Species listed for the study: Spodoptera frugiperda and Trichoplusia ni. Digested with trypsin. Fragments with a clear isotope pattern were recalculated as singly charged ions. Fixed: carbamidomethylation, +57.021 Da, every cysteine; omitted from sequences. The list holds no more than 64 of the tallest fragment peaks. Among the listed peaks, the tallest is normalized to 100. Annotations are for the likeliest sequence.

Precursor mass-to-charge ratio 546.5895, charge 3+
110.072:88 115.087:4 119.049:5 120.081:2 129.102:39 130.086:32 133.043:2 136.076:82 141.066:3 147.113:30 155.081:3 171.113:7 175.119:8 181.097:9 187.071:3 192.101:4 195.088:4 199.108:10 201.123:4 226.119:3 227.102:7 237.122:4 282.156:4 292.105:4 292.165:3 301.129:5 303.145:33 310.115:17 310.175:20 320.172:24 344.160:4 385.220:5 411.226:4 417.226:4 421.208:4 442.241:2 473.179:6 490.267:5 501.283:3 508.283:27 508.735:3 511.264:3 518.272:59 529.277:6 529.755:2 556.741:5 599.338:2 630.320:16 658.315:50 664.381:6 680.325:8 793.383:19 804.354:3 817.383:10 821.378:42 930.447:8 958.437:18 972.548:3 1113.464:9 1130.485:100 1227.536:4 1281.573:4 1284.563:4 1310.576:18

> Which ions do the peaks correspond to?
147.113 = y1 +K, 310.175 = y2 +Y, 411.226 = y3 +T, 680.325 = y6 +GDP, 817.383 = y7 +H, 385.220 = b3 +RVE, 442.241 = b4 +G, 529.277 = b5 +S, 658.315 = b6 +E, 821.378 = b7 +Y, 958.437 = b8 +H, 1130.485 = b10 +GD, 1227.536 = b11 +P, 129.102 = y1-H2O, 130.086 = y1-NH3, 292.165 = y2-H2O, 490.267 = y4-H2O, 120.081 = b2-NH3^2, 511.264 = b5-H2O, 804.354 = b7-NH3, 1113.464 = b10-NH3, 556.741 = b10-H2O^2, 1310.576 = b12-H2O, 630.320 = a6, 793.383 = a7, 930.447 = a8, 171.113 = int PT-CO, 181.097 = int PT-H2O, 187.071 = int EG, 195.088 = int HG, 199.108 = int PT, 301.129 = int YH, 310.115 = int HGD, 473.179 = int YHGD, 110.072 = imm. H, 136.076 = imm. Y

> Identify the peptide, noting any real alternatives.
  RVEGSEYHGDPTYK, 99%